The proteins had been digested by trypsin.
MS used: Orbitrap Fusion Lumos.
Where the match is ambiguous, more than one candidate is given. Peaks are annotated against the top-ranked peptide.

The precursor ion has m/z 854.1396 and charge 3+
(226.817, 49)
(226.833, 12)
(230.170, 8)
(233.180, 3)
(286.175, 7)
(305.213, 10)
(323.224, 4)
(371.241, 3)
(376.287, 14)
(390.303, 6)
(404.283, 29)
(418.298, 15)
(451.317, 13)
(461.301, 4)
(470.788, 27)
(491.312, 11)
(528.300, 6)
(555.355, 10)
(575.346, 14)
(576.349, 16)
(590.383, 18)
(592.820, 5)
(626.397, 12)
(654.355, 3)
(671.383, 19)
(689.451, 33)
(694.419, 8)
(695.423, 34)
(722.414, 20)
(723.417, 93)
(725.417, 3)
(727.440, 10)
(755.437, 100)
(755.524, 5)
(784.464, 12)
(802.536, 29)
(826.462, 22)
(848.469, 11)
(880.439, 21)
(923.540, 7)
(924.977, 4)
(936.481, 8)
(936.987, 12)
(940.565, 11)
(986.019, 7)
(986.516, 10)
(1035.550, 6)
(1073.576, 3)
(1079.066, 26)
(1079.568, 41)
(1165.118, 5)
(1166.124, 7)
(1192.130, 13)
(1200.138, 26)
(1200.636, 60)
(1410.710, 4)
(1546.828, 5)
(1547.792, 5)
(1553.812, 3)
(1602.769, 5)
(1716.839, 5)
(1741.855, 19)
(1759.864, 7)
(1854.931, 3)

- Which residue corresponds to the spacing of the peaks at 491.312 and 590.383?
  They sit 99.071 apart, and that matches valine (V) (residue mass 99.068).

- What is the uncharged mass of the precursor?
  Using (m/z − 1.00728) × 3, the mass is 2559.397 Da.

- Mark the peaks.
  y6	671.38
y7 +L	784.46
y8 +R	940.57
y8^2+	470.79
y9^2+ +D	528.30
y10^2+ +E	592.82
y16^2+	936.48
y17^2+ +V	986.02
y18^2+ +V	1035.55
y19^2+ +S	1079.07
b1 +(+304.21)-V	404.28
b2 +S	491.31
b3 +V	590.38
b4 +V	689.45
b5 +I	802.54
y6-17	654.36
y8-17	923.54
y15-17	1741.86
y16-17	1854.93
a1	376.29
parent-17^3+	848.47
internal SVV	286.18
tag ion	305.21
y16^2+ M+1	936.99
y17^2+ M+1	986.52
y19^2+ M+1	1079.57

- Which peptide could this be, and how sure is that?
  (+304.21)-VSVVIPAYNEEDRLPGTLQR [high, 99%]

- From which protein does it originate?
  dolichyl-phosphate beta-glucosyltransferase (Bd2270, Q6MKV7), residues 4 to 23.